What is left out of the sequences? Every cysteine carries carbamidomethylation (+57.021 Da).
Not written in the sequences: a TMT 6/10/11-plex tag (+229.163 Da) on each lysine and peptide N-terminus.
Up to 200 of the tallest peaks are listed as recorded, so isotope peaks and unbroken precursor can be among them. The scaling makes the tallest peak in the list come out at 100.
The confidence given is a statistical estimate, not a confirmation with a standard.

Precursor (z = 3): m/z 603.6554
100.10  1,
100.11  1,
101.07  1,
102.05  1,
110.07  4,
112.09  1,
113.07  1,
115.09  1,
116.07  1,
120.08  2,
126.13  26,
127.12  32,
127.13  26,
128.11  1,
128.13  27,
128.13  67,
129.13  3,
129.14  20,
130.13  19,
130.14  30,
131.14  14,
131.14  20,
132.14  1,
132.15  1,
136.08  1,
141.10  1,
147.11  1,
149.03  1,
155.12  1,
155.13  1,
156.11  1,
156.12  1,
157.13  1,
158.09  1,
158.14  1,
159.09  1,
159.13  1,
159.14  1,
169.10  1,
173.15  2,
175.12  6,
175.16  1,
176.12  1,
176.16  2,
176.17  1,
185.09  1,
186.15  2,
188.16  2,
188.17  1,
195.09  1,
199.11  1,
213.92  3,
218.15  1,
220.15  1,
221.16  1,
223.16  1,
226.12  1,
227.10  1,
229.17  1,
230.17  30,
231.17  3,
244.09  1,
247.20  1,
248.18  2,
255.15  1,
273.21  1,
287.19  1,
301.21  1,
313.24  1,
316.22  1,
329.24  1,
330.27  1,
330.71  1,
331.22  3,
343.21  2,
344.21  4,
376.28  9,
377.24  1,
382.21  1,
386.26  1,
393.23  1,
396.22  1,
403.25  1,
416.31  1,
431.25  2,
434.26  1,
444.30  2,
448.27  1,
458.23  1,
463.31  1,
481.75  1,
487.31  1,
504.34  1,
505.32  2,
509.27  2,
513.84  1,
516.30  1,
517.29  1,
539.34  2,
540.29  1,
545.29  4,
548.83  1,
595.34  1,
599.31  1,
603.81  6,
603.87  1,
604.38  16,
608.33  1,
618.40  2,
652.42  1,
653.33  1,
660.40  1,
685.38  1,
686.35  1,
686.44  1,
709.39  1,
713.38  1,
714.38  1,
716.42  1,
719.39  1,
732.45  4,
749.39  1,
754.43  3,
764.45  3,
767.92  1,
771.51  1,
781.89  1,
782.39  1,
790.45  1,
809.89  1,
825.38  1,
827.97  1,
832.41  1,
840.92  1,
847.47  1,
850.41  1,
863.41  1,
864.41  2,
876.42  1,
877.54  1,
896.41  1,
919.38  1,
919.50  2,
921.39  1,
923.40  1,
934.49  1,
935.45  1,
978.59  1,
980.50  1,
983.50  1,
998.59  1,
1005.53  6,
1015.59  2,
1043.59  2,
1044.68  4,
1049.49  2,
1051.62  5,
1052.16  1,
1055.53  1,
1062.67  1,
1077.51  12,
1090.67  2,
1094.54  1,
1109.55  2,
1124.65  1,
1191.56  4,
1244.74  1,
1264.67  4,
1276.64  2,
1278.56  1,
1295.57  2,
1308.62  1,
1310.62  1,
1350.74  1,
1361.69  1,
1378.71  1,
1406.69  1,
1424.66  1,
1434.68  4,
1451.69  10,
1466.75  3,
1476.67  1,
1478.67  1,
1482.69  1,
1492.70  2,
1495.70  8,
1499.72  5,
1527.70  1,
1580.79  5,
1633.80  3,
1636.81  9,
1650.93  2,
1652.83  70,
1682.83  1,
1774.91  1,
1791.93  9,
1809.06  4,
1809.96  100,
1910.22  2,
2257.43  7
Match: NSNPALNDNLEK plus a sodium ion in place of a proton (+21.982 Da), site not determined - 0.40
Measured neutral mass: 1807.944 Da
Identified fragments: 102.05 is imm E, 126.13 is reporter ion, 127.12 is reporter ion, 127.13 is reporter ion, 128.13 is reporter ion, 128.13 is reporter ion, 129.13 is reporter ion, 129.14 is reporter ion, 130.13 is reporter ion, 130.14 is reporter ion, 131.14 is reporter ion, 131.14 is reporter ion, 132.14 is reporter ion iso1, 132.15 is reporter ion iso1, 230.17 is whole tag, 231.17 is whole tag iso1, 316.22 is a1, 344.21 is b1, 376.28 is y1, 403.25 is a2, 431.25 is b2, 487.31 is y2-18, 505.32 is y2, 517.29 is a3, 545.29 is b3, 618.40 is y3, 685.38 is a5, 713.38 is b5, 732.45 is y4, 983.50 is y6, 1077.51 is b8, 1191.56 is b9, 1264.67 is y9, 1361.69 is y10-17, 1378.71 is y10

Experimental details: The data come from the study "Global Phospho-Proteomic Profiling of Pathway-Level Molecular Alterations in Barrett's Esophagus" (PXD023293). In terms of species, the sample is from Homo sapiens. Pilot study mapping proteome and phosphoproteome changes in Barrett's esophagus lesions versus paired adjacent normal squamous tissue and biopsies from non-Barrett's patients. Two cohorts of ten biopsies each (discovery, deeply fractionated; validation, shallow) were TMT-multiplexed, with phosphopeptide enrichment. Experimental condition: material: esophageal biopsy; multiplexed: Barrett's esophagus, paired adjacent normal and non-Barrett's control biopsies. The protease used was trypsin. Acquired on Q Exactive HF-X. Where isotope peaks gave a fragment's charge, it was converted to its singly charged m/z.